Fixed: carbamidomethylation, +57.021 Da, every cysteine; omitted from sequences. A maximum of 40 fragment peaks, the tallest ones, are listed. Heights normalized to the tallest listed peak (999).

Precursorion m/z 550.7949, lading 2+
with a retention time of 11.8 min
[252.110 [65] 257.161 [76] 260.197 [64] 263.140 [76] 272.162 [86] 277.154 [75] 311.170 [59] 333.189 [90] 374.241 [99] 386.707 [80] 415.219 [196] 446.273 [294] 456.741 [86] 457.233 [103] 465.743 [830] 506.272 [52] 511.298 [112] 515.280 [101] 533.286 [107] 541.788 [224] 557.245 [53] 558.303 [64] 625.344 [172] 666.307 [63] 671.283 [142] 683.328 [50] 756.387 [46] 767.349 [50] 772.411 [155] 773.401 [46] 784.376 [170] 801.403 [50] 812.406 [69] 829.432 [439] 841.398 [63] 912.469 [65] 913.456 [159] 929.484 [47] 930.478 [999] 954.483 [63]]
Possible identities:
1) AVTGFNHNIK: 99%
PTMs: none
Formula: C49H77N15O14
Error: -2.0 ppm
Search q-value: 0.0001
Protein: Nickel-dependent hydrogenase large subunit (BHS09_28770, A0A4Y6DNH4)
Residues the ladder does not order: none
Identified fragments: 930.478 [y8], 465.743 [y8++], 829.432 [y7], 541.788 [parent-H2O++], 415.219 [y7++], 625.344 [y5], 913.456 [y8-NH3], 772.411 [y6], 511.298 [y4], 457.233 [y8-NH3++], 515.280 [y9++], 374.241 [y3], 456.741 [y8-H2O++], 272.162 [b3], 386.707 [y6++], 812.406 [y7-NH3], 912.469 [y8-H2O], 252.110 [NH internal], 260.197 [y2], 841.398 [b8], 954.483 [b9], 311.170 [b4-H2O], 506.272 [y9-H2O++]

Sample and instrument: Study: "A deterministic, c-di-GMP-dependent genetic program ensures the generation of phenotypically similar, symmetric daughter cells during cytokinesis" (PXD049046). The origin of the sample is Myxococcus xanthus. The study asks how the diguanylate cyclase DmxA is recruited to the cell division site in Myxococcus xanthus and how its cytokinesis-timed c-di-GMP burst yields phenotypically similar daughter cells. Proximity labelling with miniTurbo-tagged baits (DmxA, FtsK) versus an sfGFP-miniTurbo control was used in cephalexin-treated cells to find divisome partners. Sample conditions: material: cells; treatment: biotin 100 µM and cephalexin 35 µg/ml; time: 4 h; medium: 1% CTT liquid medium; extract: streptavidin enrichment of biotinylated proteins, on-bead tryptic digest. The digesting enzyme was trypsin. Peptides were fragmented with HCD and the spectra were recorded on Orbitrap Exploris 480.